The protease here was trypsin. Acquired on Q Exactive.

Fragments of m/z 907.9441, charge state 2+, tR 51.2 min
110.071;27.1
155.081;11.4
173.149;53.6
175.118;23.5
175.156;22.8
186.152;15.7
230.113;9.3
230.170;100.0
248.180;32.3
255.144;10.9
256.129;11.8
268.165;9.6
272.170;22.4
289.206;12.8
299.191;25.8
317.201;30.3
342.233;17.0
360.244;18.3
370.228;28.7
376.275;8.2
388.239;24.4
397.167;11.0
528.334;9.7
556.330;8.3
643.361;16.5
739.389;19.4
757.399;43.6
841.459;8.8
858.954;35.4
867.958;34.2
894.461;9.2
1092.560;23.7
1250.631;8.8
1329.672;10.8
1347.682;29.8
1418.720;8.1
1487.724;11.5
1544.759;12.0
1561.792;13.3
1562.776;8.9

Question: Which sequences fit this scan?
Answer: (tmt)-S(ph)APASPTHPGLMSPR
Estimated probability: 0.90
Other candidates: (tmt)-SAPAS(ph)PTHPGLMSPR (confidence 0.05)
The peaks do not settle the modification site.

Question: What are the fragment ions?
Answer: Imm-H (110.071) | y1 (175.118) | tag ion (230.170) | y2-NH3 (255.144) | internal PAS (256.129) | internal PGL (268.165) | y2 (272.170) | b2-H3PO4 (370.228) | b1 (397.167) | y7-H2O (739.389) | y7 (757.399) | p-H3PO4^2+ (858.954) | y8 (894.461) | y10 (1092.560) | y12 (1250.631) | y13-H2O (1329.672) | y13 (1347.682) | y14 (1418.720)

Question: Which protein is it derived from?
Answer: Forkhead box protein K1 (FOXK1, P85037), residues 416 to 430.

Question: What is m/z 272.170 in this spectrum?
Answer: The signal at m/z 272.170 corresponds to y2, namely the last 2 residues (PR), charge 1+.

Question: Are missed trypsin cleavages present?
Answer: Zero missed sites.

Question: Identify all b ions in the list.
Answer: b1.